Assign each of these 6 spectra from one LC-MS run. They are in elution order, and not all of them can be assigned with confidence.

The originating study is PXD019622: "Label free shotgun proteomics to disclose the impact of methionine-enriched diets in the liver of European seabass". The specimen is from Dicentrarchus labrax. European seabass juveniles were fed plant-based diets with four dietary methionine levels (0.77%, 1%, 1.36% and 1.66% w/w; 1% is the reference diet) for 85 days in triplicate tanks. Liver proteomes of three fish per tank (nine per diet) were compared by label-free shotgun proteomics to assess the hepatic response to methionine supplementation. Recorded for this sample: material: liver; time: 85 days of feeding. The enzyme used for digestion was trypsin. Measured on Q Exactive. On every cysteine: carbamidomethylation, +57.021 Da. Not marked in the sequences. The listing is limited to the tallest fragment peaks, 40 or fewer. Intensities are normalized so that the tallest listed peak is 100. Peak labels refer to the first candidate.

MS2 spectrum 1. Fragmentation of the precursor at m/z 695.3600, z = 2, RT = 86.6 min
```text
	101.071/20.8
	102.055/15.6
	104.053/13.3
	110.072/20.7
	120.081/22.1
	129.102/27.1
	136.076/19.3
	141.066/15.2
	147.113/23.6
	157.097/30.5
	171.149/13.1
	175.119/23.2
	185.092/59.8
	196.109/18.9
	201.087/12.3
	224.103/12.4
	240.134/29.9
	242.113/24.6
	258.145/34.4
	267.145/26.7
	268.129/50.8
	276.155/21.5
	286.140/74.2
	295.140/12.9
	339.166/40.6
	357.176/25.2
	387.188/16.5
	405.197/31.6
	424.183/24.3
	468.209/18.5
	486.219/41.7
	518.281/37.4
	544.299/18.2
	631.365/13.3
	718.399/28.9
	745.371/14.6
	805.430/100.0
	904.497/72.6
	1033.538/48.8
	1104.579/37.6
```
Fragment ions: none made
Leading candidate: no confident match

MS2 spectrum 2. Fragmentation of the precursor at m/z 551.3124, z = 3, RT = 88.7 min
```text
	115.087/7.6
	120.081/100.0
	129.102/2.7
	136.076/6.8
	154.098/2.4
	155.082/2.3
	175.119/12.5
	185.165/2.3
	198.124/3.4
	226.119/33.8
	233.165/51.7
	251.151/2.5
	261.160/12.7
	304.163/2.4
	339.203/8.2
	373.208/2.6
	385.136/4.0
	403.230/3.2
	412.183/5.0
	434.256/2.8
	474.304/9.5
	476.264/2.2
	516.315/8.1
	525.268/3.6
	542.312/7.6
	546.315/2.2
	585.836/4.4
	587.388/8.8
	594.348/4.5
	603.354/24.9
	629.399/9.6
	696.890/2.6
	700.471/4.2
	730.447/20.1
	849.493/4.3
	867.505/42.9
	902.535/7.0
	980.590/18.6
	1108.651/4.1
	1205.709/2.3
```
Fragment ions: none made
Leading candidate: unknown

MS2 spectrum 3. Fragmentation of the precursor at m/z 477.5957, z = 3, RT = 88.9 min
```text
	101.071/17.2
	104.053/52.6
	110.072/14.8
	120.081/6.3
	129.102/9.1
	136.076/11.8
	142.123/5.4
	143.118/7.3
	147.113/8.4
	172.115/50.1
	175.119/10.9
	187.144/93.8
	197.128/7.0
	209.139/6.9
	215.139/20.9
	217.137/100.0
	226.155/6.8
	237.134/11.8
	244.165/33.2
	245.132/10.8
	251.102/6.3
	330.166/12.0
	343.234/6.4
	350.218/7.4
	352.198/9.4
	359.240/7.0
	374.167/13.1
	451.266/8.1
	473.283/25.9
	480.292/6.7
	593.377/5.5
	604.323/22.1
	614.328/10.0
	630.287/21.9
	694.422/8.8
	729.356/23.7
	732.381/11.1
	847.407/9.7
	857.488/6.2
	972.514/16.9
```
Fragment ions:
m/z 175.119: y1 +R
m/z 972.514: b10
Leading candidate: DGTTALSGIRLGNR [35%] or KHHVNNAAKANAR [5%] or none of these [60%]
The fragments do not clearly separate these candidates.

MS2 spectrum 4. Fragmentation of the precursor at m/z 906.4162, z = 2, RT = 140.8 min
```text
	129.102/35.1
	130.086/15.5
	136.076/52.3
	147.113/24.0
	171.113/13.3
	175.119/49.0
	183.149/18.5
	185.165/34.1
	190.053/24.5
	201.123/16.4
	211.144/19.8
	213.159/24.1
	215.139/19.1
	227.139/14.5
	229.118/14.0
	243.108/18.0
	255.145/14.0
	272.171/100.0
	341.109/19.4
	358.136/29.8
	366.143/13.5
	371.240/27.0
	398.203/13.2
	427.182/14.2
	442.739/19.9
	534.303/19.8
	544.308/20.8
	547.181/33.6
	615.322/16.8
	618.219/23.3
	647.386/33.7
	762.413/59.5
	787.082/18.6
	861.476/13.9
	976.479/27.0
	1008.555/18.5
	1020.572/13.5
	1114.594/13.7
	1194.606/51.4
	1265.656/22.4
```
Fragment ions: none made
Leading candidate: unknown

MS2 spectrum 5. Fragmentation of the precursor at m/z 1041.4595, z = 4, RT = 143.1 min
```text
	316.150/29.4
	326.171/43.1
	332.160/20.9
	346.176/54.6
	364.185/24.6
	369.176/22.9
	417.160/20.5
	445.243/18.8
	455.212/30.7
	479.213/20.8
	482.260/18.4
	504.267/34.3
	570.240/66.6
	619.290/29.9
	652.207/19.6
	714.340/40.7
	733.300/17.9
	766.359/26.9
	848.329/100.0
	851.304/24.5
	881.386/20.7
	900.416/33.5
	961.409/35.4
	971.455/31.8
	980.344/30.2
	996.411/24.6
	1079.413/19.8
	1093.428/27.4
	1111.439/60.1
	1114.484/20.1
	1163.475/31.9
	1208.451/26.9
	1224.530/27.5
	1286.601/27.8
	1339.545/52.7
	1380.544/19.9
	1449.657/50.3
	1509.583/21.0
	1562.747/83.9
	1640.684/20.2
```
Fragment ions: none made
Leading candidate: no peptide assigned

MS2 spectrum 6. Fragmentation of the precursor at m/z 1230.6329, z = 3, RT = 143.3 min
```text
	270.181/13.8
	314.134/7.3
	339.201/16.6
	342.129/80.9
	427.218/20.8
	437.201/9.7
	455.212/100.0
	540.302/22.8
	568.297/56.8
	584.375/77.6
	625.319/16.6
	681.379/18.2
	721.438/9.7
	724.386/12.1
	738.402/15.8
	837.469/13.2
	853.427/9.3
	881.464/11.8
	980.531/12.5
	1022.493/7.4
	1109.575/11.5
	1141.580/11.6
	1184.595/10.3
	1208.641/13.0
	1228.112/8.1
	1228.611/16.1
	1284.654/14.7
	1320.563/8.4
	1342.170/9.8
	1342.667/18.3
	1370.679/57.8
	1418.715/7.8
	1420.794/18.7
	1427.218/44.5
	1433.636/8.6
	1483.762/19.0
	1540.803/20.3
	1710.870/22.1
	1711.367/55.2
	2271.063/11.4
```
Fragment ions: none made
Leading candidate: none found